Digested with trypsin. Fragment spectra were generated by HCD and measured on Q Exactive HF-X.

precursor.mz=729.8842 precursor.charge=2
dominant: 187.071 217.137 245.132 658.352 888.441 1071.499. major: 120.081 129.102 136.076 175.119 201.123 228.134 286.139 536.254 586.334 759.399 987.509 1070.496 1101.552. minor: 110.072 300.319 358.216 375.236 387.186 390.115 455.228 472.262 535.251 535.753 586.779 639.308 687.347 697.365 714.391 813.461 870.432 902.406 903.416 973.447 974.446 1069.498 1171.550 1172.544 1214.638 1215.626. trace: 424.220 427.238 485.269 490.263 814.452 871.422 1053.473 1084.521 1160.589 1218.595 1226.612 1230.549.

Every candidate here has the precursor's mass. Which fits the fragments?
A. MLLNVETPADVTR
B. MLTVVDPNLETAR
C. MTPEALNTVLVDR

The peptide is MLLNVETPADVTR (A). The matched b and y ions number 12 for A, 4 for B and 1 for C.

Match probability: 99%
Labelled peaks: y1 at 175.12, y3 at 375.24, y4 at 490.26, y6 at 658.35, y7 at 759.40, y8 at 888.44, y9 at 987.51, y10 at 1101.55, y11 at 1214.64, b2 at 245.13, b3 at 358.22, b4 at 472.26, y8-18 at 870.43, y8-17 at 871.42, b4-17 at 455.23, a2 at 217.14, int AD at 187.07, int VT at 201.12, int LN at 228.13, int ADV at 286.14, int ADVT at 387.19